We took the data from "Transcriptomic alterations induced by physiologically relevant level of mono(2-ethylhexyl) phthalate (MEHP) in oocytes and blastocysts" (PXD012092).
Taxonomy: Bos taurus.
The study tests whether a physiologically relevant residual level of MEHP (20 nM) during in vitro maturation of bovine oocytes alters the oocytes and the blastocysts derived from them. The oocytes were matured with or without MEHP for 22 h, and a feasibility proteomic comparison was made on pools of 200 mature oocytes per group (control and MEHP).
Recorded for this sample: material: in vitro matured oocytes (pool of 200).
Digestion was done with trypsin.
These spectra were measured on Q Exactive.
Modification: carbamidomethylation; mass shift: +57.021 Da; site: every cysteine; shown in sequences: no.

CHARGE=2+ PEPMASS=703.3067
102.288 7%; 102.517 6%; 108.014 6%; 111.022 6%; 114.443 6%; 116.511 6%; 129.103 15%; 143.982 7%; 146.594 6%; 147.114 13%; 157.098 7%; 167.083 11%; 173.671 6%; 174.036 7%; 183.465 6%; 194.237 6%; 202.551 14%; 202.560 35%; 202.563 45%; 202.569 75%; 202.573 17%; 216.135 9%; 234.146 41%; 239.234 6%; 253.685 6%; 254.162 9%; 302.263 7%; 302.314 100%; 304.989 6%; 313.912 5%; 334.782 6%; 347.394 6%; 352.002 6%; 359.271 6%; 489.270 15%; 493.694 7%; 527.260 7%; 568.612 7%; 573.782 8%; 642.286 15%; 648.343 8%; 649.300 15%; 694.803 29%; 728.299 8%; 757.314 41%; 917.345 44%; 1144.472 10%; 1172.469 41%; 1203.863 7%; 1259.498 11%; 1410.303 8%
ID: RPSADDDCPSASK (99%)
Chemical formula: C54H88N18O24S; Theoretical neutral mass: 1404.5940 Da; Cleavages seen: 7 of 12; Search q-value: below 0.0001; Source protein: E3 ubiquitin-protein ligase UHRF (UHRF2, F1MFX7); Organism: Bos taurus; Precursor neutral mass: 1404.599 Da
Assignments:
102.288 7% = ?; 102.517 6% = ?; 108.014 6% = ?; 111.022 6% = ?; 114.443 6% = ?; 116.511 6% = ?; 129.103 15% = y(1)-H2O; 143.982 7% = ?; 146.594 6% = ?; 147.114 13% = y(1); 157.098 7% = ?; 167.083 11% = ?; 173.671 6% = ?; 174.036 7% = ?; 183.465 6% = ?; 194.237 6% = ?; 202.551 14% = ?; 202.560 35% = ?; 202.563 45% = ?; 202.569 75% = ?; 202.573 17% = ?; 216.135 9% = y(2)-H2O; 234.146 41% = y(2); 239.234 6% = ?; 253.685 6% = ?; 254.162 9% = b(2); 302.263 7% = ?; 302.314 100% = ?; 304.989 6% = ?; 313.912 5% = ?; 334.782 6% = ?; 347.394 6% = ?; 352.002 6% = ?; 359.271 6% = ?; 489.270 15% = y(5); 493.694 7% = ?; 527.260 7% = b(5); 568.612 7% = ?; 573.782 8% = ?; 642.286 15% = b(6); 648.343 8% = ?; 649.300 15% = y(6); 694.803 29% = ?; 728.299 8% = ?; 757.314 41% = b(7); 917.345 44% = b(8); 1144.472 10% = a(11); 1172.469 41% = b(11); 1203.863 7% = ?; 1259.498 11% = b(12); 1410.303 8% = ?